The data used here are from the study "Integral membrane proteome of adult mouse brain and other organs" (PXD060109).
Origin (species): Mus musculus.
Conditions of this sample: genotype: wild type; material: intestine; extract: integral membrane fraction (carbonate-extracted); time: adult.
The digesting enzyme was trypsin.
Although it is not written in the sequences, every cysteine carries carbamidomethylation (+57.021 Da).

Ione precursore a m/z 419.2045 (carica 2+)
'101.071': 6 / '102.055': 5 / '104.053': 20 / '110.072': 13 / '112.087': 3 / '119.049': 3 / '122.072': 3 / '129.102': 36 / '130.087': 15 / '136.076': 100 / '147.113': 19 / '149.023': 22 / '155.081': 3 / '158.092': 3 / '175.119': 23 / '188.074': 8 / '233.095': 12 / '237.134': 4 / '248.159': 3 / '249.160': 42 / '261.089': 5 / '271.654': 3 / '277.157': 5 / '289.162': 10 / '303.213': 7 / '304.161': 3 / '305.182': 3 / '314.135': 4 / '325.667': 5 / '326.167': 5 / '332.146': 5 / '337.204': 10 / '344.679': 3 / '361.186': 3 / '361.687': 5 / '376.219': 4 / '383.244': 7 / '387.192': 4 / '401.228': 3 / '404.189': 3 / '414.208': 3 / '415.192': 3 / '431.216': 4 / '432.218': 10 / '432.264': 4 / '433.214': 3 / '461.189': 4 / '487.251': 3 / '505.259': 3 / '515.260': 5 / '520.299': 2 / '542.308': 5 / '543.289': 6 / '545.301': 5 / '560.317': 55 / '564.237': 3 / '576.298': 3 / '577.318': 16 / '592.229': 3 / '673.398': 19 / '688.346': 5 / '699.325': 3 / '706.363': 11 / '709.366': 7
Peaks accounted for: {"y1 +K": 147.113, "y3 +HV": 383.244, "y4 +H": 520.299, "y5 +G": 577.318, "y5^2": 289.162, "y6 +E": 706.363, "b2 +ME": 261.089, "b5 +GHH": 592.229, "y1-H2O": 129.102, "y1-NH3": 130.087, "y6-H2O": 688.346, "y6-H2O^2": 344.679, "a2": 233.095, "a5": 564.237, "int. GHH": 332.146, "int. GHHV": 431.216, "int. EGHH": 461.189, "Imm-E": 102.055, "Imm-M": 104.053, "Imm-H": 110.072}
Assignment: MEGHHVK (99%)
Mods: none; Molecular formula: C35H56N12O10S; Theoretical neutral mass: 836.3963 Da; Precursor error: -2.2 ppm; Share of listed intensity explained: 32%; Cleavages seen: 6 of 6; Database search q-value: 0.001; Measured neutral mass: 836.394 Da; Specificity: one end was not made by the enzyme; Order not fixed by the main ion series: none